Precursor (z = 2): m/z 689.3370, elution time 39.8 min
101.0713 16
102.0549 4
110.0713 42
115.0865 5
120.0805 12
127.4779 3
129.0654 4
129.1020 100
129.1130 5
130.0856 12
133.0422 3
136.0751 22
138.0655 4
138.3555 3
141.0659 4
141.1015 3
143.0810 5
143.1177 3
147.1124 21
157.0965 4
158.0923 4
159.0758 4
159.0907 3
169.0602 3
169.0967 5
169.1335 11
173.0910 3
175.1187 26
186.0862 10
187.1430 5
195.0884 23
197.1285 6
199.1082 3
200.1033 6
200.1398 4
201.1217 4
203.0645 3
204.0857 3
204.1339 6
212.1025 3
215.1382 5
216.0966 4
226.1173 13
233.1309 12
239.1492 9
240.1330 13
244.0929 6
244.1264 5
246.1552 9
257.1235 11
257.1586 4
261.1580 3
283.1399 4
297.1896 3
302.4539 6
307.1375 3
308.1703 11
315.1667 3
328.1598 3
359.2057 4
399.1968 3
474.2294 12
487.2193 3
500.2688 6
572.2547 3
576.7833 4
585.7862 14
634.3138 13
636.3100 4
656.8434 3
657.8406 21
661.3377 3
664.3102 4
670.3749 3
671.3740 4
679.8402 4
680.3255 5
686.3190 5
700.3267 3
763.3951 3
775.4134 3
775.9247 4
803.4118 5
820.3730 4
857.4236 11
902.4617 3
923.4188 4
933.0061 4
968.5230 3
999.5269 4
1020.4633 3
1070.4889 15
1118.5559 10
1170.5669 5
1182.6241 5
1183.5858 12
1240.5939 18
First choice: HGIFC[+57.0215]SSITEAR
Probability: 0.90
PTMs: carbamidomethylation on C5 | Monoisotopic mass: 1376.6507 Da | Share of listed intensity explained: 25% | Bonds covered: 7 of 11 | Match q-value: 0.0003 | Source protein: SH2B adapter protein 1 (A0A7M7IXA8) | Residues: 241-252 | Organism: Nasonia vitripennis | Measured neutral mass: 1376.659 Da | Residues the ladder does not order: S6-E10
Peaks accounted for:
mz,ion
110.0713,imm(H)
175.1187,y1
195.0884,b2
1240.5939,y11
1070.4889,y9
120.0805,imm(F)
1183.5858,y10
308.1703,b3
246.1552,y2
680.3255,parent-H2O^2
129.1130,imm(R)
923.4188,y8
158.0923,y1-NH3
102.0549,imm(E)
763.3951,y7
133.0422,imm(C(cam))

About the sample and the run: The specimen is from Nasonia vitripennis. Peptides were produced with trypsin as the protease. Instrument used: Q Exactive HF.